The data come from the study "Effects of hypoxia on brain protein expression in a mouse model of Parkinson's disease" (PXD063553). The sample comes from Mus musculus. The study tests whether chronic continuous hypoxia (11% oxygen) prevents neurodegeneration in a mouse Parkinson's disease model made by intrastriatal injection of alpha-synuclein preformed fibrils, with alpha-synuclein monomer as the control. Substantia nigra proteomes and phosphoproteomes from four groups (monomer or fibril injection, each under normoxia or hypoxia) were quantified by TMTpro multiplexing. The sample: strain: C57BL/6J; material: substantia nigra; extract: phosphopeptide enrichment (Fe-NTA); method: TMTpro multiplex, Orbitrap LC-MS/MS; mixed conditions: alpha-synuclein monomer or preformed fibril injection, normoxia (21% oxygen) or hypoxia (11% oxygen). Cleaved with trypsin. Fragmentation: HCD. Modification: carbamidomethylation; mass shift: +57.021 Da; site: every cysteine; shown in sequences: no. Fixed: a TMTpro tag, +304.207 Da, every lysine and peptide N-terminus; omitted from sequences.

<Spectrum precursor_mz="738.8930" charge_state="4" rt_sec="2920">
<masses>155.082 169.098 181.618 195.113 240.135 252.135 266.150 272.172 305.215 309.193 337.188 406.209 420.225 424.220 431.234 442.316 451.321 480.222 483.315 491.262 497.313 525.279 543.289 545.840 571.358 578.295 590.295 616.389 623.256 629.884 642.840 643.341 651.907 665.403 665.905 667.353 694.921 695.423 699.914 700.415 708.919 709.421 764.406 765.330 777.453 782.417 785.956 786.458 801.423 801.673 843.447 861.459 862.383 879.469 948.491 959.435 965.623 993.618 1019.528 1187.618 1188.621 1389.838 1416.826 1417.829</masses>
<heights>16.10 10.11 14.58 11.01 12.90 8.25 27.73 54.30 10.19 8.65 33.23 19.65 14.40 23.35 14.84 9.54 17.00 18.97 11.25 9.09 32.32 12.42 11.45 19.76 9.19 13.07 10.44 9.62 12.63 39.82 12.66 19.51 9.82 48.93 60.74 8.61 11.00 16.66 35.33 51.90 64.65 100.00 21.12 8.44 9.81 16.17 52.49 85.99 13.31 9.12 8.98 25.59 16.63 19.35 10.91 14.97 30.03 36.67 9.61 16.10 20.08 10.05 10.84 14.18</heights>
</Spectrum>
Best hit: RAPPGPLPPAASPGPPAASPPAAPSS[Phospho]PR
Chance of being right: 0.90
Not ruled out: RAPPGPLPPAASPGPPAASPPAAPS[Phospho]SPR - 0.05
Same sequence; the site is what is uncertain.
Modifications: phosphorylation on S26
Molecular formula: C123[13C]7H208N35[15N]2O39P
Calculated mass: 2951.5343 Da
Precursor mass error: +2.9 ppm
Share of listed intensity explained: 82%
Bond coverage: 11 of 27
Protein: Potassium/sodium hyperpolarization-activated cyclic nucleotide-gated channel 2 (Hcn2, O88703)
Taxon: Mus musculus
Residues whose order the peaks leave open: R1-L7, P9-A10, P13-G14, P15-S19, P24-S26, P27-R28
Identified fragments, taking the likeliest candidate: 709.421 -> b(12)++ isotope; 786.458 -> b(14)++ isotope; 708.919 -> b(12)++; 665.905 -> b(11)++ isotope; 272.172 -> y(2); 785.956 -> b(14)++; 700.415 -> b(12)-H2O++ isotope; 665.403 -> b(11)++; 629.884 -> b(10)++; 993.618 -> b(7); 699.914 -> b(12)-H2O++; 337.188 -> internal PPAA; 497.313 -> b(7)++; 965.623 -> a(7); 266.150 -> internal APP; 861.459 -> y(9)-H3PO4; 424.220 -> internal PPAAS; 764.406 -> y(8)-H3PO4; 1188.621 -> y(13)-H3PO4 isotope; 545.840 -> b(8)++; 643.341 -> y(14)-H3PO4++ isotope; 480.222 -> y(9)++; 862.383 -> y(8); 155.082 -> internal PG; 1187.618 -> y(13)-H3PO4; 959.435 -> y(9); 431.234 -> y(9)-H3PO4++; 420.225 -> internal PGPPA; 1417.829 -> b(12) isotope; 240.135 -> internal PAA; 642.840 -> y(14)-H3PO4++; 623.256 -> y(5); 525.279 -> y(5)-H3PO4; 195.113 -> internal PP; 948.491 -> y(10)-H3PO4; 1416.826 -> b(12); 305.215 -> intact tag; 169.098 -> internal AP; 1019.528 -> y(11)-H3PO4; 491.262 -> internal PGPPAA; 667.353 -> y(7)-H3PO4; 765.330 -> y(7); 252.135 -> internal PPG